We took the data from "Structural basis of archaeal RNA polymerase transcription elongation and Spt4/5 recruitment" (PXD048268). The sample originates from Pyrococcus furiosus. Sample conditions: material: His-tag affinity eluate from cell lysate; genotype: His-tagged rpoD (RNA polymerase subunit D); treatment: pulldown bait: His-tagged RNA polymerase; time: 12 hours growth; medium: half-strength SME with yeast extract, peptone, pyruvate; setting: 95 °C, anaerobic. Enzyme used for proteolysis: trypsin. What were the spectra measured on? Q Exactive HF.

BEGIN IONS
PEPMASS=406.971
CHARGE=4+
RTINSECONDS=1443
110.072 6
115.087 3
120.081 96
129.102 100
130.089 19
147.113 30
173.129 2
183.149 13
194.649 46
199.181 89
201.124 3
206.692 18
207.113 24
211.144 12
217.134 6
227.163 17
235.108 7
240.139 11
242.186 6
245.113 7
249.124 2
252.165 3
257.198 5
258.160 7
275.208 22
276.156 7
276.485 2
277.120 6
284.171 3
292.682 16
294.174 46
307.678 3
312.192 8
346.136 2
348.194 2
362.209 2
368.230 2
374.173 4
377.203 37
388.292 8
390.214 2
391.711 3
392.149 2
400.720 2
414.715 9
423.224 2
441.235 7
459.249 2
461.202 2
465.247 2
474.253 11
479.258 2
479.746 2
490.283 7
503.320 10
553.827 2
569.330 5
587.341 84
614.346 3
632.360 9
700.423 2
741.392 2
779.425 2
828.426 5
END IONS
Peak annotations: 129.10 [y1-H2O], 120.08 [immonium F], 194.65 [y3^2], 147.11 [y1], 275.21 [y2], 130.09 [y1-NH3], 240.14 [b2-H2O], 503.32 [y4], 632.36 [y5], 414.72 [b7-H2O^2], 388.29 [y3], 828.43 [b7-H2O], 257.20 [y2-H2O], 374.17 [internal PFE], 252.17 [y4^2], 614.35 [y5-H2O], 307.68 [y5-H2O^2], 368.23 [b3-H2O], 741.39 [b6-H2O], 779.43 [y6], 392.15 [internal FED], 390.21 [y6^2], 461.20 [internal PFES]
Best hit: EKKPFESFEDLKK
Estimated confidence: very high, 99%
Alternatives: none close
Monoisotopic mass: 1623.8508 Da | From protein: DUF655 domain-containing protein (PFDSM3638_09365, A0A5C0XXH2) | Order not shown by the fragments: E1-S7